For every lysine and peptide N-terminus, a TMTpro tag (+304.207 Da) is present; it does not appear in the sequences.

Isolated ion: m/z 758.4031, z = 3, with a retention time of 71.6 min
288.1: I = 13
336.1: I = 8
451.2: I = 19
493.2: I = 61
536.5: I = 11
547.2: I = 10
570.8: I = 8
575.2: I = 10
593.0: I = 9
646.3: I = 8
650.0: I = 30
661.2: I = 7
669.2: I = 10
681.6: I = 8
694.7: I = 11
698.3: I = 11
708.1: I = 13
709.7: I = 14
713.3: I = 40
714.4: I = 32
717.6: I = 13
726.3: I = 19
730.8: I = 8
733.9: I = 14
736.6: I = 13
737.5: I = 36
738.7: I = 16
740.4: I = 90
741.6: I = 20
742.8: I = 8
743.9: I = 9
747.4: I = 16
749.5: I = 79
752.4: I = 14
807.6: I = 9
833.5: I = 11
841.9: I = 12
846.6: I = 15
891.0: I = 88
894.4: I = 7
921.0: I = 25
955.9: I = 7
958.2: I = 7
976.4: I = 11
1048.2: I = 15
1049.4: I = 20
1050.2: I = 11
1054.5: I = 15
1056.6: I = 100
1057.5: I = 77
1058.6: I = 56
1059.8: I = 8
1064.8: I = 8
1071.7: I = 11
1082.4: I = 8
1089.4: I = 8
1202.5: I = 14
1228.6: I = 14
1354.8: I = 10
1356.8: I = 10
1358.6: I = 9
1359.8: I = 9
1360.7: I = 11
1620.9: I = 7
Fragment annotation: b14²⁺ 891.0; y4 493.2; y11²⁺ 650.0; y17²⁺ 921.0; y6-NH3 747.4; b6 846.6; y9-NH3 1054.5; b9 1202.5; precursor-H2O³⁺ 752.4; y9 1071.7; b16²⁺ 976.4; b13²⁺ 833.5; y9²⁺ 536.5; b3 547.2; y10²⁺ or b9-H2O²⁺ 593.0; b8 1089.4; b4 646.3
Putative peptide: QGGVAEENLPPIRN(deam)GNFR
Confidence: very strong, 99%
Modifications: deamidation on N14; Molecular formula: C92[13C]7H158N28[15N]2O31; Explained intensity: 27%; Backbone bonds with an ion: 10 of 17; Taxon: Mus musculus; Observed mass: 2272.187 Da; Order not fixed by the main ion series: A5-E6, P10-R13, G15-N16, F17-R18

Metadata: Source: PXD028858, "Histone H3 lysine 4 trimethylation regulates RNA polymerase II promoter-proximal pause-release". The sample is from Mus musculus. The sample: strain: E14 embryonic stem cells, DPY30-mAID; material: cells; extract: immunoprecipitate; mixed conditions: vehicle (DMSO) 0 h and auxin 8 h; anti-RNA polymerase II and IgG control pull-downs. Protease: trypsin. The mass spectrometer used was Orbitrap Fusion Lumos, with CID as the fragmentation method. Expect fragment mass errors of up to 0.5 m/z.